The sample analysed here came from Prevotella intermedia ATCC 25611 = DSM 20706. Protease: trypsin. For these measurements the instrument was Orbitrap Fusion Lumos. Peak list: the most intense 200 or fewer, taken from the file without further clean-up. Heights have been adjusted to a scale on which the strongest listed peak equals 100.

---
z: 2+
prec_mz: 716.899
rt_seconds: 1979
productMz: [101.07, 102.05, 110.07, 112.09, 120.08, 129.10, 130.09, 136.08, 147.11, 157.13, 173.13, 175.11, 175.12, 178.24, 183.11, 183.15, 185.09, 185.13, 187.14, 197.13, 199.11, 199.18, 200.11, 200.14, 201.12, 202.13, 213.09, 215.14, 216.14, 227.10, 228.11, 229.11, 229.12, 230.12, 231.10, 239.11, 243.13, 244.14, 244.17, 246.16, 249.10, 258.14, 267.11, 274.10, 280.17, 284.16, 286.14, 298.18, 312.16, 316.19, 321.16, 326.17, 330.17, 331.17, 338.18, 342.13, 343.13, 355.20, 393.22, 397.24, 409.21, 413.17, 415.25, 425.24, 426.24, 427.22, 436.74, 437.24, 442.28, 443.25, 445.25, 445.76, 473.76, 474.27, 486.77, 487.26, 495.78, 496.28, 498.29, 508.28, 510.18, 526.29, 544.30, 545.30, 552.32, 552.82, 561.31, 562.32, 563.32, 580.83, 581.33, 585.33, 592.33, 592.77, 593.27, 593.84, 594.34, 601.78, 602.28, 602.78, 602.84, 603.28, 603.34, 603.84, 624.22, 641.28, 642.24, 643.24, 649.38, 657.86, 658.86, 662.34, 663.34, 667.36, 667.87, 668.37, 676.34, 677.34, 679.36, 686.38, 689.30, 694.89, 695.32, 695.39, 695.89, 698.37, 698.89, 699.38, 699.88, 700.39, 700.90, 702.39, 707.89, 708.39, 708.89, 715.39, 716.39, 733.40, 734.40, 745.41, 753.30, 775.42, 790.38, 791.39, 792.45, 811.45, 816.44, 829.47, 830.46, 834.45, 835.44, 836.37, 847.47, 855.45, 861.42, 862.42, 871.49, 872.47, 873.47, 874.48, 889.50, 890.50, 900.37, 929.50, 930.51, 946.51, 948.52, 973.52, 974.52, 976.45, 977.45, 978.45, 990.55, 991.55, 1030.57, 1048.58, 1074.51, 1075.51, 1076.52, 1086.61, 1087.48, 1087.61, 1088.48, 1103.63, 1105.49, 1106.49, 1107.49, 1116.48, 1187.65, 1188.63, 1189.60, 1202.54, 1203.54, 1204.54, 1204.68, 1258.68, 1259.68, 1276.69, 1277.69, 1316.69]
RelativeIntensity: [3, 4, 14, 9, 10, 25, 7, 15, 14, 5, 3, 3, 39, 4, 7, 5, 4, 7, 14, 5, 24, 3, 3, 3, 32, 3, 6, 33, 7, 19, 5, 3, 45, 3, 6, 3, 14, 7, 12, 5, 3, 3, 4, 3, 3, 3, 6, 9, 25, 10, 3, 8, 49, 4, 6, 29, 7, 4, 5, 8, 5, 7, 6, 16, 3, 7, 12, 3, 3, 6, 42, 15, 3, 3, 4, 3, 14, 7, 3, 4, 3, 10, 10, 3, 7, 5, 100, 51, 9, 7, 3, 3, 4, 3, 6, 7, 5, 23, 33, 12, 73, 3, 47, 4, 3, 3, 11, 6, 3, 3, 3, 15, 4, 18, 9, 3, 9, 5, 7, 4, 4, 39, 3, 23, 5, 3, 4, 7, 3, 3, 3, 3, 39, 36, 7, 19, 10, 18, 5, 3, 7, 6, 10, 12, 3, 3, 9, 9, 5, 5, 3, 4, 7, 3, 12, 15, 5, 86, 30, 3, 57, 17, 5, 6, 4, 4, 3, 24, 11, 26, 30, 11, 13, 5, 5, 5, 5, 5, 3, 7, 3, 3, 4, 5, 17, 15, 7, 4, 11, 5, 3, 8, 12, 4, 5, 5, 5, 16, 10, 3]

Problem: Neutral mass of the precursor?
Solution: 1431.783 Da. Working: subtract the proton mass 1.00728 from the m/z, then multiply by 2.

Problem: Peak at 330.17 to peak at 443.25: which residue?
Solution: That is a gap of 113.08, so it matches leucine or isoleucine (L/I) (residue mass 113.08).

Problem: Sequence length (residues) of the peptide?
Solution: The peptide is 12 residues long.

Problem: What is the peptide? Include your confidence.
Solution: VETLTPISFNRR
ID confidence: 99%

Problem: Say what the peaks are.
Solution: 102.05 -> Imm-E, 112.09 -> Imm-R-NH3, 120.08 -> Imm-F, 175.12 -> y1, 187.14 -> internal TL-CO, 197.13 -> internal TL-H2O, 199.11 -> internal TP, 200.11 -> internal TP 13C, 201.12 -> a2, 202.13 -> a2 13C, 213.09 -> internal ET-H2O, 215.14 -> internal TL, 216.14 -> internal TL 13C, 229.12 -> b2, 230.12 -> b2 13C, 231.10 -> internal ET, 280.17 -> internal PIS-H2O, 298.18 -> internal PIS, 312.16 -> b3-H2O, 316.19 -> internal TLT, 330.17 -> b3, 331.17 -> b3 13C, 415.25 -> a4, 425.24 -> b4-H2O, 426.24 -> b4-H2O 13C, 436.74 -> y7-NH3^2+, 437.24 -> y7-NH3^2+ 13C, 443.25 -> b4, 445.25 -> y7^2+, 445.76 -> y7^2+ 13C, 486.77 -> y8-H2O^2+, 487.26 -> y8-NH3^2+, 495.78 -> y8^2+, 496.28 -> y8^2+ 13C, 526.29 -> b5-H2O, 544.30 -> b5, 545.30 -> b5 13C, 552.32 -> y9^2+, 552.82 -> y9^2+ 13C, 592.33 -> y4, 593.84 -> y10-H2O^2+, 594.34 -> y10-H2O^2+ 13C, 602.84 -> y10^2+, 603.34 -> y10^2+ 13C, 603.84 -> y10^2+ 13C2, 662.34 -> y5-NH3, 663.34 -> y5-NH3 13C, 667.36 -> y11^2+, 667.87 -> y11^2+ 13C, 668.37 -> y11^2+ 13C2, 679.36 -> y5, 707.89 -> parent-H2O^2+, 708.39 -> parent-H2O^2+ 13C, 708.89 -> parent-H2O^2+ 13C2, 715.39 -> internal PISFNR, 716.39 -> internal PISFNR 13C, 775.42 -> y6-NH3, 792.45 -> y6, 871.49 -> y7-H2O, 872.47 -> y7-NH3, 873.47 -> y7-NH3 13C, 874.48 -> y7-NH3 13C2, 889.50 -> y7, 890.50 -> y7 13C, 973.52 -> y8-NH3, 974.52 -> y8-NH3 13C, 990.55 -> y8, 991.55 -> y8 13C, 1086.61 -> y9-NH3, 1087.61 -> y9-NH3 13C, 1103.63 -> y9, 1187.65 -> y10-NH3, 1204.68 -> y10, 1258.68 -> b11, 1259.68 -> b11 13C, 1316.69 -> y11-NH3

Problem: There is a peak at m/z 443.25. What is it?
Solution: Ion b4 is the peak at m/z 443.25: the first 4 residues (VETL), charge 1+.

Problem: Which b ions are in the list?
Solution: b2, b3, b4, b5 and b11.

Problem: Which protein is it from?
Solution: Major outer membrane protein OmpA (PI172_0587, A0AAD1F6L6), residues 375 to 386 (shared; other genes: 12).